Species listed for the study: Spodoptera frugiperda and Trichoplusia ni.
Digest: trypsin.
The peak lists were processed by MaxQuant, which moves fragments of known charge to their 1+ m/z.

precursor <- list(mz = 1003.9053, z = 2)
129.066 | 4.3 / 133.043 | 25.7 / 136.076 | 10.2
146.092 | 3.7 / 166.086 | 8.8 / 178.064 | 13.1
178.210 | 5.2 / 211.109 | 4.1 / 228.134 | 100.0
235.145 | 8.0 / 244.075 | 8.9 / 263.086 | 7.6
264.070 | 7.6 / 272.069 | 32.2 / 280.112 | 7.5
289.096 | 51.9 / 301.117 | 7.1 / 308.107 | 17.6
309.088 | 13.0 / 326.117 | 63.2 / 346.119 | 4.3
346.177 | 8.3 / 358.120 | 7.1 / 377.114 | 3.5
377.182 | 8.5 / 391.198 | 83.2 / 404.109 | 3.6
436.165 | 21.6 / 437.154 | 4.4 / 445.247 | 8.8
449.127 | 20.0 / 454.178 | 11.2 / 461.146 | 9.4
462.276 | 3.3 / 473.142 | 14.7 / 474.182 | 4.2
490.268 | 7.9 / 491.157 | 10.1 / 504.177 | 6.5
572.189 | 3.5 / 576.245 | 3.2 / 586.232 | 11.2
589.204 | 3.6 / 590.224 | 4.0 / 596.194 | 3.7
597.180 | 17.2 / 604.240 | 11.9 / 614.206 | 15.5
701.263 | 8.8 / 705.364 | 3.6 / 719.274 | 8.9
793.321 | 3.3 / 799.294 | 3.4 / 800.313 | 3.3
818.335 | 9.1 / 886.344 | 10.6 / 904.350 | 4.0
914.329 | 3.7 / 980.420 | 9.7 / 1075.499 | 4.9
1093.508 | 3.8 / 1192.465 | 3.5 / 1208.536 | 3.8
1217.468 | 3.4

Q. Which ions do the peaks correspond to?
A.
ion	m/z
y1 +F	166.086
y2 +C[Carbamidomethyl]	326.117
y3 +Q	454.178
y4 +C[Carbamidomethyl]	614.206
y6 +GQ	799.294
y7 +D	914.329
b2 +LN	228.134
b3 +Y	391.198
b4 +V	490.268
b7 +GGT	705.364
b9 +C[Carbamidomethyl]D	980.420
b10 +I	1093.508
b11 +D	1208.536
y2-H2O	308.107
y3-H2O	436.165
y3-NH3	437.154
y4-H2O	596.194
y4-NH3	597.180
b2-NH3	211.109
b10-H2O	1075.499
a4	462.276
int(QC[Carbamidomethyl])	289.096
int(DGQ)	301.117
int(GQC[Carbamidomethyl])	346.119
int(TC[Carbamidomethyl]D)	377.114
int(NYV)	377.182
int(C[Carbamidomethyl]QC[Carbamidomethyl])	449.127
int(DGQC[Carbamidomethyl])	461.146
int(GQC[Carbamidomethyl]Q)	474.182
int(C[Carbamidomethyl]DID)	504.177
imm(C(cam))	133.043
imm(Y)	136.076

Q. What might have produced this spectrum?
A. LNYVGGTC[Carbamidomethyl]DIDGQC[Carbamidomethyl]QC[Carbamidomethyl]F
Reliability: secure

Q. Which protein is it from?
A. Tenascin-like isoform X1 (LOC113507201, A0A7E5WYC5, Trichoplusia ni), residues 315 to 331.